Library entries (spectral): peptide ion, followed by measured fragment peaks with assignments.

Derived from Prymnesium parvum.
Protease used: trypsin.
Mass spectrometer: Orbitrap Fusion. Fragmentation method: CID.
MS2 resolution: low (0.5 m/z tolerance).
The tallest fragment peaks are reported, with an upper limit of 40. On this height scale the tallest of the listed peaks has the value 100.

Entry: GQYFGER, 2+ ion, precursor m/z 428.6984
peak 129.09 I=4
peak 141.08 I=3
peak 151.99 I=7
peak 158.11 I=2
peak 169.08 I=20 [b2-NH3]
peak 175.12 I=3 [y1]
peak 186.12 I=56 [b2]
peak 187.13 I=6
peak 229.15 I=2
peak 304.21 I=4 [y2]
peak 332.09 I=2 [b3-NH3]
peak 336.17 I=2
peak 336.60 I=3
peak 341.04 I=4
peak 349.12 I=27 [b3]
peak 350.15 I=5 [b3 M+1]
peak 353.28 I=3
peak 361.17 I=18 [y3]
peak 362.20 I=4 [y3 M+1]
peak 371.28 I=5
peak 372.16 I=2
peak 411.20 I=11
peak 411.68 I=10
peak 419.69 I=15
peak 420.14 I=39 [precursor-H2O^2+]
peak 420.66 I=31 [precursor-NH3^2+]
peak 423.00 I=7
peak 468.16 I=2
peak 487.31 I=8
peak 496.23 I=7 [b4]
peak 497.13 I=3 [b4 M+1]
peak 507.93 I=4
peak 508.27 I=34 [y4]
peak 508.64 I=2
peak 509.25 I=13
peak 571.85 I=2
peak 671.36 I=100 [y5]
peak 672.33 I=50 [y5 M+1]
peak 673.02 I=2
peak 682.36 I=2 [b6]
Estimated confidence: very high

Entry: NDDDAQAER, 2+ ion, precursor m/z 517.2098
peak 175.12 I=25 [y1]
peak 184.02 I=4
peak 195.07 I=5
peak 212.10 I=10 [b2-H2O]
peak 218.15 I=5
peak 229.05 I=24
peak 230.08 I=6 [b2]
peak 246.19 I=8
peak 272.17 I=6
peak 274.17 I=20
peak 300.15 I=15
peak 317.23 I=5 [a3]
peak 327.14 I=4 [b3-H2O]
peak 343.22 I=8
peak 344.18 I=8
peak 345.30 I=18 [y6^2+ or b3]
peak 371.22 I=11
peak 432.25 I=6
peak 442.01 I=5
peak 453.05 I=4
peak 460.28 I=23 [y8^2+ or b4]
peak 473.38 I=5
peak 481.21 I=5
peak 482.26 I=16
peak 483.32 I=6
peak 491.19 I=6
peak 491.70 I=5
peak 499.37 I=93
peak 500.36 I=96
peak 503.19 I=7
peak 508.21 I=36 [precursor-H2O^2+]
peak 508.85 I=100
peak 574.28 I=13 [y5]
peak 575.22 I=8
peak 690.31 I=17
peak 691.35 I=5
peak 788.37 I=4
peak 805.40 I=37
peak 806.34 I=19
peak 842.24 I=4 [b8-NH3]
Estimated confidence: very high